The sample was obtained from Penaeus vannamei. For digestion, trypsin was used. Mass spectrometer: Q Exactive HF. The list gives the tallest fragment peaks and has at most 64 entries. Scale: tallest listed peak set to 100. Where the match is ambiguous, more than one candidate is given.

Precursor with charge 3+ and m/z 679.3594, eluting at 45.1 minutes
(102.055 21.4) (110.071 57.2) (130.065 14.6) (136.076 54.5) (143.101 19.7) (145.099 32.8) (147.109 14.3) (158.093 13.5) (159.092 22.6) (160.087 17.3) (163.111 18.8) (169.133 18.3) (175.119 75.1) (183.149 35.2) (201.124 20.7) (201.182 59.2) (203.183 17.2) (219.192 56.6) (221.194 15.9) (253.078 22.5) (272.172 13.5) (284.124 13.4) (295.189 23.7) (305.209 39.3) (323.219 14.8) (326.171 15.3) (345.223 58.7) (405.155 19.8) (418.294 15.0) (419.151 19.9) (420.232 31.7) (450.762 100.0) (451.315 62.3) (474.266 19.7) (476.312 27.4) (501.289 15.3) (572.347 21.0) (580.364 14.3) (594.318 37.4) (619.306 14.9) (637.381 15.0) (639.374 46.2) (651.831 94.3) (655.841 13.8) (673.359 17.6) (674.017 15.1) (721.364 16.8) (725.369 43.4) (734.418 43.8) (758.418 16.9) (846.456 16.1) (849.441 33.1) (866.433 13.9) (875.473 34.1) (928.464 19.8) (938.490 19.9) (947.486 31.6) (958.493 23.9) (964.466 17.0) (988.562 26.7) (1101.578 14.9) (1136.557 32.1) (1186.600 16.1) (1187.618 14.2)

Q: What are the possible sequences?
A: [+304.2054]-QRPVDTADDFIEGLR - 99%

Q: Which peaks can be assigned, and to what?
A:
immonium E 102.055
y1-NH3 158.093
y1 175.119
b2++ 295.189
y3 345.223
b5++ 450.762
y4 474.266
b6++ 501.289
b2-NH3 572.347
b8++ 594.318
b9++ 651.831
p-H2O+++ 673.359
b10++ 725.369
y6 734.418
y7 849.441
b13-NH3++ 866.433
y8 964.466
y10 1136.557
b8 1187.618

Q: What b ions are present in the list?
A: b2, b5, b6, b8, b9 and b10.

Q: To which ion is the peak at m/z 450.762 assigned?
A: The signal at m/z 450.762 corresponds to b5++, namely the first 5 residues (QRPVD), charge 2+.

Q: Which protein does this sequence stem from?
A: Myosin essential light chain (C7M84_001377, A0A3R7N886), residues 74 to 88; number of other genes with the same peptide: 1.